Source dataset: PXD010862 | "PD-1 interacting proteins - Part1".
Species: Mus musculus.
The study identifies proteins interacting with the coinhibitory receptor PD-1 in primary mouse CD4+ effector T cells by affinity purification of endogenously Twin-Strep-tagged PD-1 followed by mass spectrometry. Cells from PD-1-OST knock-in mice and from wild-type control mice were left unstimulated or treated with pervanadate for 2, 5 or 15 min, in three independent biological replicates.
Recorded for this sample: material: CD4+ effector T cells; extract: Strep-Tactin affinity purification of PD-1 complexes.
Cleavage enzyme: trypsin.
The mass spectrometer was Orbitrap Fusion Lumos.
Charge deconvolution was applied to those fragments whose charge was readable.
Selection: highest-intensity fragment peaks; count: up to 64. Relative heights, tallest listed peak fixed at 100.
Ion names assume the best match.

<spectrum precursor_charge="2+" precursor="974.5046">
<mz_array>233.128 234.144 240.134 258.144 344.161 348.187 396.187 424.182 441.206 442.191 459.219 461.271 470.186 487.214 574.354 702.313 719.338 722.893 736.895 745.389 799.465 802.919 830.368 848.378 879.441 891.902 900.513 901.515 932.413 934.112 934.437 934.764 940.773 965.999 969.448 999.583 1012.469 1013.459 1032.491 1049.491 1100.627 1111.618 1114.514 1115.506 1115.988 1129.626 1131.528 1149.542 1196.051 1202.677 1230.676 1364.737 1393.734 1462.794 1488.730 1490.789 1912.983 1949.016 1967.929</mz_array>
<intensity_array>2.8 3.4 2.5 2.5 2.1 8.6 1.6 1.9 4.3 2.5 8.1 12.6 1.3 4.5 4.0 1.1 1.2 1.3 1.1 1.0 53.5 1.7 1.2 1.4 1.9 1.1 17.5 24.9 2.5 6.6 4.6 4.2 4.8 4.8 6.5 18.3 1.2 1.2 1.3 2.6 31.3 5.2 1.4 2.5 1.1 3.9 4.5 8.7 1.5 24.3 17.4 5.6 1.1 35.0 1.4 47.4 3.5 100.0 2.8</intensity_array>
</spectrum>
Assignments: y2 at 234.144, y3 at 348.187, y4 at 461.271, y5 at 574.354, y7 at 799.465, y8 at 900.513, y9 at 999.583, y10 at 1100.627, b3 at 258.144, b5 at 459.219, b7 at 719.338, b8 at 848.378, b11 at 1149.542, b3-H2O at 240.134, b5-H2O at 441.206, b5-NH3 at 442.191, b7-NH3 at 702.313, b8-H2O at 830.368, b11-H2O at 1131.528
Proposed peptide: LSGSNPYT(+27.99)TVTPQIINSK
Probability: 75%
Other possibilities: LSGS(+27.99)NPYTTVTPQIINSK [5%]; other [20%]
The peaks do not settle the modification site.
From protein: Alpha-actinin-4 (Actn4, P57780)
Residues: 606-623
Species: Mus musculus
Observed mass: 1946.995 Da